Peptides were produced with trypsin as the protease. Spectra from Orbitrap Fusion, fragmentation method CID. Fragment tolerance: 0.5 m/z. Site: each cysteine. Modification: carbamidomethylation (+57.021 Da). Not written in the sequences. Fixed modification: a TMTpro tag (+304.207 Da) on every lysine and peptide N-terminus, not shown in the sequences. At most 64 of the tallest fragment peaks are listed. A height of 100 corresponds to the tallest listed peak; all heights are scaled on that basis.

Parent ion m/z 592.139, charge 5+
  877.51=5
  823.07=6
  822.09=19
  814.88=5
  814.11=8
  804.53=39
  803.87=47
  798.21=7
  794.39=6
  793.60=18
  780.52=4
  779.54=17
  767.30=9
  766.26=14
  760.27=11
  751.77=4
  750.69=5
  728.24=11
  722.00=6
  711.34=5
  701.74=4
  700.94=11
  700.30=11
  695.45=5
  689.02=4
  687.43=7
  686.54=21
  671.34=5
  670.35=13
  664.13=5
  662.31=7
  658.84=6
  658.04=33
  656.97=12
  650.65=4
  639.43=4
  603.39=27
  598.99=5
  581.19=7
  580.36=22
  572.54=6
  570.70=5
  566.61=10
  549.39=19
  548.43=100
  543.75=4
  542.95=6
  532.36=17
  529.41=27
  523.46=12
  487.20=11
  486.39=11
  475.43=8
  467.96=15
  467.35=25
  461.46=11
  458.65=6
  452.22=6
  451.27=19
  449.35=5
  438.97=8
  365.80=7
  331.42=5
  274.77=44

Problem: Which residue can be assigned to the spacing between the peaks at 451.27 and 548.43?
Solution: Gap 97.16: proline (P), residue mass 97.05.

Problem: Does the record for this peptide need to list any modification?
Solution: No reportable modification.

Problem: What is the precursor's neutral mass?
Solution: First m/z − 1.00728, then × 5: 2955.659 Da.

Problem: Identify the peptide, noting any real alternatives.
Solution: FSMPSLKGEGPEVDVNLPK
Confidence: 99%

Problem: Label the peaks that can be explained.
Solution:
| m/z | ion |
|---|---|
| 274.77 | y2++ |
| 451.27 | y1 |
| 548.43 | y2 |
| 549.39 | y2 13C |
| 658.04 | y9++ |
| 670.35 | b3 |
| 671.34 | b3 13C |
| 686.54 | y10++ |
| 779.54 | y12++ |
| 793.60 | b9++ |
| 822.09 | b10++ |

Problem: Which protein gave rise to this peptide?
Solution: Neuroblast differentiation-associated protein AHNAK (AHNAK, Q09666), residues 1134 to 1152.

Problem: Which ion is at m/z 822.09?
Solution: Peak at m/z 822.09, assigned b10++: the first 10 residues (FSMPSLKGEG), charge 2+.